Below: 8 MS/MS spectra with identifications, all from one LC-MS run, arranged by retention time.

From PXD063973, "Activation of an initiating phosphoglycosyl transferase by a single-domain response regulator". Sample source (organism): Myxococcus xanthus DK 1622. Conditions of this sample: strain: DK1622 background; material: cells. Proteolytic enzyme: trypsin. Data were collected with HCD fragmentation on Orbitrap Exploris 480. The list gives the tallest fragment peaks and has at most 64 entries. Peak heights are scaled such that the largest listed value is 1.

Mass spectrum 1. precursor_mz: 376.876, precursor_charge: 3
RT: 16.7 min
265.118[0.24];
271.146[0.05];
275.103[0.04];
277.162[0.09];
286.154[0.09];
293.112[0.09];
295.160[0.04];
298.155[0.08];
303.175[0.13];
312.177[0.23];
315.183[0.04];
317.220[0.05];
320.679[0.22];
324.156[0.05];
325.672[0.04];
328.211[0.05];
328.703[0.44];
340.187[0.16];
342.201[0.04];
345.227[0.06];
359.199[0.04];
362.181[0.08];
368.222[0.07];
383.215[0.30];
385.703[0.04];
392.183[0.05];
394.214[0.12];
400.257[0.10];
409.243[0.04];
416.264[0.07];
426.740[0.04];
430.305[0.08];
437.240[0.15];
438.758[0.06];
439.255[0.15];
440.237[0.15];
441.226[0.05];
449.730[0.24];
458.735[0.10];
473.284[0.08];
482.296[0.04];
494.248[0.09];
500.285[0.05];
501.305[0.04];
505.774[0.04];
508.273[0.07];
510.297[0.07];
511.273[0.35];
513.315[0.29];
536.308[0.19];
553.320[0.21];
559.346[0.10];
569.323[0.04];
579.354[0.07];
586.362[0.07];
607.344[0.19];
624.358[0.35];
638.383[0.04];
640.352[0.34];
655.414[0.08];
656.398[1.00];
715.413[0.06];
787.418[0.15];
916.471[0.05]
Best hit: LVEYLQAHR
Conf.: confident, 99%
Matched intensity: 27%
Annotated peaks: 312.177 [y2], 342.201 [b3], 383.215 [y3], 385.703 [y6-NH3++], 392.183 [int(VEY)], 394.214 [y6++], 449.730 [y7-H2O++], 458.735 [y7++], 494.248 [y4-NH3], 508.273 [y8++], 511.273 [y4], 624.358 [y5], 787.418 [y6], 916.471 [y7]

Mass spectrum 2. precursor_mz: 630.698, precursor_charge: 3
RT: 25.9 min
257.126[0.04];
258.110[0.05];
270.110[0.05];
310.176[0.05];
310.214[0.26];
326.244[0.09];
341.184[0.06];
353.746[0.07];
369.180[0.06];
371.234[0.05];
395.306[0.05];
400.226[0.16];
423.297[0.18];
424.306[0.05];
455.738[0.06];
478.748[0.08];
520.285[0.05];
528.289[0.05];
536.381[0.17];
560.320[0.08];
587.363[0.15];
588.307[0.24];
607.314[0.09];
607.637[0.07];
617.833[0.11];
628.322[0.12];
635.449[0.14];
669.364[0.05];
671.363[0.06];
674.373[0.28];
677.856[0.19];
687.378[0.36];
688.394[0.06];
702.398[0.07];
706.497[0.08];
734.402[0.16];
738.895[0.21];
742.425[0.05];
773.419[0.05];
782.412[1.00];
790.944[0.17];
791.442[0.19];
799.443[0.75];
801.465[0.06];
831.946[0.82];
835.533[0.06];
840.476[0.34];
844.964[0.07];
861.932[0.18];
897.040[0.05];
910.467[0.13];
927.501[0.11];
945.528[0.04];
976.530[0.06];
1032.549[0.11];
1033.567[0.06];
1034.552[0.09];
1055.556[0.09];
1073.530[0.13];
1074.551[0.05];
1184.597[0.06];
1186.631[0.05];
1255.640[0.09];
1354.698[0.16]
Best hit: PIVLIVAEQQPDGNLRK
Conf.: confident, 99%
Matched intensity: 57%
Annotated peaks: 257.126 [int(QQ)], 258.110 [int(EQ)], 270.110 [int(PDG)], 310.214 [b3], 326.244 [int(IVL)], 400.226 [y7++], 423.297 [b4], 455.738 [y8-NH3++], 528.289 [y9++], 536.381 [b5], 587.363 [y5], 628.322 [y11++], 635.449 [b6], 677.856 [y12++], 702.398 [y6], 706.497 [b7], 734.402 [y13++], 782.412 [y7-NH3], 790.944 [y14++], 791.442 [y14++ 13C], 799.443 [y7], 835.533 [b8], 840.476 [y15++], 910.467 [y8-NH3], 927.501 [y8], 1055.556 [y9], 1184.597 [y10], 1255.640 [y11], 1354.698 [y12]

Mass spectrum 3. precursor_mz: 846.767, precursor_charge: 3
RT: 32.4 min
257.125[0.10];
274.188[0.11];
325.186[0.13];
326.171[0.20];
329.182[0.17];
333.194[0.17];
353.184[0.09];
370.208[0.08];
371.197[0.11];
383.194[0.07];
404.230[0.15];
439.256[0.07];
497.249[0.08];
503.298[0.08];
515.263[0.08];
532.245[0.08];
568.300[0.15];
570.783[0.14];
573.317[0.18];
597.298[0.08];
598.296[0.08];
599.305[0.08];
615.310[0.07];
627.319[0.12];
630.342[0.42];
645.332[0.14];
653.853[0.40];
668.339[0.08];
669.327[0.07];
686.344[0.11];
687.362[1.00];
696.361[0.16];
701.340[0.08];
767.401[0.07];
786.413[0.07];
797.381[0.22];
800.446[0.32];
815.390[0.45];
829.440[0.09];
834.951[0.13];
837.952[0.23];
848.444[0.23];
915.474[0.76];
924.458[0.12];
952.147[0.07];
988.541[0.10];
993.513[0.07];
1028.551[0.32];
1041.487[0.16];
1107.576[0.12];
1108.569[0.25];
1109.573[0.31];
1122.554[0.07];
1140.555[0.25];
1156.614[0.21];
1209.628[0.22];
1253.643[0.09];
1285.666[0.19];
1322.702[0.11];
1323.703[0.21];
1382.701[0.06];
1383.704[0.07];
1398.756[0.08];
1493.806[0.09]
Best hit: QTVASGAAEPEVIEQIDIGGPAMVR
Conf.: confident, 99%
Matched intensity: 58%
Annotated peaks: 274.188 [y2], 325.186 [int(IGGP)], 326.171 [int(PEV)], 329.182 [b3], 383.194 [b4-NH3], 439.256 [int(PEVI)], 568.300 [int(PEVIE)], 573.317 [y5], 597.298 [b7-H2O], 615.310 [b7], 630.342 [y6], 668.339 [b8-H2O], 669.327 [b8-NH3], 686.344 [b8], 687.362 [y7], 696.361 [int(PEVIEQ)], 797.381 [b9-H2O], 800.446 [y8], 815.390 [b9], 915.474 [y9], 1028.551 [y10], 1041.487 [b11], 1122.554 [b12-H2O], 1140.555 [b12], 1156.614 [y11], 1253.643 [b13], 1285.666 [y12], 1382.701 [b14], 1383.704 [b14 13C], 1398.756 [y13]

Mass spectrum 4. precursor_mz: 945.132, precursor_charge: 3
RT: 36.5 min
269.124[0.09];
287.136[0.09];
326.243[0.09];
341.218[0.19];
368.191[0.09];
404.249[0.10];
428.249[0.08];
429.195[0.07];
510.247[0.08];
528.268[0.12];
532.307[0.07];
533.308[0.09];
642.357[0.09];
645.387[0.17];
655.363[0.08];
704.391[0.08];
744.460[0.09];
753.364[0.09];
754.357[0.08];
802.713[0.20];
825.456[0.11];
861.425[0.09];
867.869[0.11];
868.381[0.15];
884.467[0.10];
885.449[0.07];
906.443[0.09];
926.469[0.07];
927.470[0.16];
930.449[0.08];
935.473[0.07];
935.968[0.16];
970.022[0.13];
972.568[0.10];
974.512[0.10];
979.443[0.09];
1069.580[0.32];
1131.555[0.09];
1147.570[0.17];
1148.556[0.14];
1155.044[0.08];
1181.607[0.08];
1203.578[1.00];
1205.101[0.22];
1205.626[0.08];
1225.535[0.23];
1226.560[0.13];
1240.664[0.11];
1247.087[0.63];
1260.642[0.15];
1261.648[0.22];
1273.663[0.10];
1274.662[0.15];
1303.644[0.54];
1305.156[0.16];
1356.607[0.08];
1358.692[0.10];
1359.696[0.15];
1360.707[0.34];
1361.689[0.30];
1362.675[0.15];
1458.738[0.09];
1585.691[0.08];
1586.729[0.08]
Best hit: VQISPPDLVLADTKMPEMDGFELC(+57.02)K
Conf.: probable, 90%
Matched intensity: 34%
Annotated peaks: 326.243 [int(LVL)], 341.218 [b3], 428.249 [b4], 753.364 [y6], 868.381 [y7], 974.512 [b18-H2O++], 1155.044 [y20++], 1203.578 [y21++], 1225.535 [y10], 1247.087 [y22++], 1303.644 [y23++], 1585.691 [y13]

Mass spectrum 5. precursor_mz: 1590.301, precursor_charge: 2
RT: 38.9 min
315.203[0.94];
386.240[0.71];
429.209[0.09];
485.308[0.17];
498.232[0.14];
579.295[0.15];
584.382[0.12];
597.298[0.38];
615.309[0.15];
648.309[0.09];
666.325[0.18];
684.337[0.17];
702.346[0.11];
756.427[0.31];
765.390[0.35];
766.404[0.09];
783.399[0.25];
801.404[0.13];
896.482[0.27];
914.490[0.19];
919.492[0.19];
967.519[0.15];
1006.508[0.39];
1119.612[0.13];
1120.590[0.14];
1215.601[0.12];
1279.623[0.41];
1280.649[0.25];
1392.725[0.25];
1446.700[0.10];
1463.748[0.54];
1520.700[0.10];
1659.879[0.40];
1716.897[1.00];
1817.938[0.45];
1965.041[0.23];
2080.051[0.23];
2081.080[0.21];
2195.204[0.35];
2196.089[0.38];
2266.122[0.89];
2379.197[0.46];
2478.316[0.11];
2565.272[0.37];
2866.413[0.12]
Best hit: AAQGTSVSVIADDFTGPVALC(+57.02)ISYGDVVAPAK
Conf.: confident, 99%
Matched intensity: 81%
Annotated peaks: 315.203 [y3], 386.240 [y4], 429.209 [b5], 485.308 [y5], 498.232 [b6-H2O], 584.382 [y6], 597.298 [b7-H2O], 615.309 [b7], 684.337 [b8-H2O], 702.346 [b8], 756.427 [y8], 783.399 [b9-H2O], 801.404 [b9], 896.482 [b10-H2O], 914.490 [b10], 919.492 [y9], 967.519 [b11-H2O], 1006.508 [y10], 1119.612 [y11], 1215.601 [b13], 1279.623 [y12], 1392.725 [y13], 1446.700 [b15-NH3], 1463.748 [y14], 1520.700 [b16], 1659.879 [y16], 1716.897 [y17], 1817.938 [y18], 1965.041 [y19], 2080.051 [y20], 2266.122 [y22], 2379.197 [y23], 2565.272 [y25]

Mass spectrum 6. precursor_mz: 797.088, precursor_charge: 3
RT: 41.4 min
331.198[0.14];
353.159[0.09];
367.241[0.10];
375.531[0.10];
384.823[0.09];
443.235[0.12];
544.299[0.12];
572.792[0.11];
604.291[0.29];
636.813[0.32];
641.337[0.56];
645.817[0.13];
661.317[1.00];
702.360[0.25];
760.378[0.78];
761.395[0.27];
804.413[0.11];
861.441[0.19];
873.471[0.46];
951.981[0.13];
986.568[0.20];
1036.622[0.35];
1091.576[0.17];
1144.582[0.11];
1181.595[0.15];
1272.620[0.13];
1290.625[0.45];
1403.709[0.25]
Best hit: IAGDVGAEVTFTEILLVGGSESPK
Conf.: probable, 90%
Matched intensity: 38%
Annotated peaks: 331.198 [y3], 604.291 [y6], 661.317 [y7], 873.471 [y9], 1272.620 [b13-H2O], 1290.625 [b13], 1403.709 [b14]

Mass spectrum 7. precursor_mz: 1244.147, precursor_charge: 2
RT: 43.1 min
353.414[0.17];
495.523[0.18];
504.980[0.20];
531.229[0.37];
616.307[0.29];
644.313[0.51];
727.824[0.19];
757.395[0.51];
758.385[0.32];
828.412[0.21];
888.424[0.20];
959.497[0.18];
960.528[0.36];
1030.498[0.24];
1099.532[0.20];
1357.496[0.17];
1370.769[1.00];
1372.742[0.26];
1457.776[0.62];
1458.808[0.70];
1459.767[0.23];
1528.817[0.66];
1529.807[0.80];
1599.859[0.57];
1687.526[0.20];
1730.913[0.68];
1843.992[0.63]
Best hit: AMEAAGILMAASPAELGTTLQEALK
Conf.: probable, 90%
Matched intensity: 62%
Annotated peaks: 531.229 [b6], 644.313 [b7], 757.395 [b8], 888.424 [b9], 960.528 [y9], 1030.498 [b11], 1099.532 [b12-H2O], 1370.769 [y13], 1457.776 [y14], 1528.817 [y15], 1599.859 [y16], 1730.913 [y17], 1843.992 [y18]

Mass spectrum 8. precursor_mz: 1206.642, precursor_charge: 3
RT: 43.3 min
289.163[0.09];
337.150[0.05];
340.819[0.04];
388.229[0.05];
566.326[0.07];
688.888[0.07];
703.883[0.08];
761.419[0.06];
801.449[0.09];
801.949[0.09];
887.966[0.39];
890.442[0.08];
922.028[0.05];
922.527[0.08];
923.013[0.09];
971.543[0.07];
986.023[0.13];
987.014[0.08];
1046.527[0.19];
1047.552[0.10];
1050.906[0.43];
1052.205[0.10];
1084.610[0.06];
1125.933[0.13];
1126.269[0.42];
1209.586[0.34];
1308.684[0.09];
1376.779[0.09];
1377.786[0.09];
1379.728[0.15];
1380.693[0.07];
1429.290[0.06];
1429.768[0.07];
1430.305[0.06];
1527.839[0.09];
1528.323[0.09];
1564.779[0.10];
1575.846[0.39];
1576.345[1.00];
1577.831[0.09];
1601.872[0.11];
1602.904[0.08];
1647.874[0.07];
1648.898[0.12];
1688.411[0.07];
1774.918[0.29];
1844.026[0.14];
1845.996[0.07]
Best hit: LEPQPPVTGRPAIYGAPVPLGQAVYGVEEMLVGGR
Conf.: probable, 90%
Matched intensity: 60%
Annotated peaks: 289.163 [y3], 388.229 [y4], 761.419 [b7], 887.966 [y17++], 890.442 [y8], 986.023 [y19++], 1046.527 [y10], 1125.933 [y33+++], 1126.269 [y33+++ 13C], 1209.586 [y11], 1308.684 [y12], 1429.290 [b28++], 1564.779 [y15], 1575.846 [y31++], 1576.345 [y31++ 13C], 1647.874 [b16], 1688.411 [y33++], 1774.918 [y17], 1844.026 [b18]